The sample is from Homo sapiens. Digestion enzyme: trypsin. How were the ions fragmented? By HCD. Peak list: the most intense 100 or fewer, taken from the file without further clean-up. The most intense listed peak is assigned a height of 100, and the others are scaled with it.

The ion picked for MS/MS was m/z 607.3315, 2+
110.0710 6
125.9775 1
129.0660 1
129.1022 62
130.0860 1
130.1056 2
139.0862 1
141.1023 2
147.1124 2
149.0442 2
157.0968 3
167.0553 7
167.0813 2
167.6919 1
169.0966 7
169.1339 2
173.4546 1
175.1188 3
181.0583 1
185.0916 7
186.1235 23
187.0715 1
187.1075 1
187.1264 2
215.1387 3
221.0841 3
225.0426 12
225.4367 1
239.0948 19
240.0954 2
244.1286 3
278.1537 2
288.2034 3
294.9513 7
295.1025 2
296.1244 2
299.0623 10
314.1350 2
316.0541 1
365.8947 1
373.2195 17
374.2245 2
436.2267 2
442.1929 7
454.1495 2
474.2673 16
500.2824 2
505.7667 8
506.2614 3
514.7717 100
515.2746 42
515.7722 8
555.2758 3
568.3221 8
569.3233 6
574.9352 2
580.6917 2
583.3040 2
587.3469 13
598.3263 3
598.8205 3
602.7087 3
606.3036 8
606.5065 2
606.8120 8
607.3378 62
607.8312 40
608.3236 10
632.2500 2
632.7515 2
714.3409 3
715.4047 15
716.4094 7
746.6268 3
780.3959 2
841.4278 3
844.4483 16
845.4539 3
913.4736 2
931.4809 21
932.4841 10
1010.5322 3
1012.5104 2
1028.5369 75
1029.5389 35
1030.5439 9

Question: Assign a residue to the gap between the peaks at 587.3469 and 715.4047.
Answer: Measured gap 128.0578 versus residue mass 128.0586: a match to glutamine (Q).

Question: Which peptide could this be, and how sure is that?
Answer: GKPSEQLTPTR
Confidence: confident

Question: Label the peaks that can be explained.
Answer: int PS-CO (157.0968) | int PS-H2O (167.0813) | b2-NH3 (169.0966) | y1 (175.1188) | int PS (185.0916) | b2 (186.1235) | b2 M+1 (187.1264) | int LT (215.1387) | int PSE-H2O (296.1244) | int PSE (314.1350) | y3 (373.2195) | y3 M+1 (374.2245) | int PSEQ (442.1929) | y4 (474.2673) | y9-H2O^2 (505.7667) | y9-NH3^2 (506.2614) | y9^2 (514.7717) | y9^2 M+1 (515.2746) | y9^2 M+2 (515.7722) | int PSEQL (555.2758) | y5 (587.3469) | prec-H2O^2 (598.3263) | prec-NH3^2 (598.8205) | y6 (715.4047) | y6 M+1 (716.4094) | y7 (844.4483) | y7 M+1 (845.4539) | y8-H2O (913.4736) | y8 (931.4809) | y8 M+1 (932.4841) | y9-H2O (1010.5322) | y9 (1028.5369) | y9 M+1 (1029.5389) | y9 M+2 (1030.5439)

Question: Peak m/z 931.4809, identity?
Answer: m/z 931.4809 is y8: the last 8 residues (SEQLTPTR), charge 1+.

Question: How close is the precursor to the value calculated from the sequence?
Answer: The computed m/z is 607.3304; the error is therefore +1.8 ppm.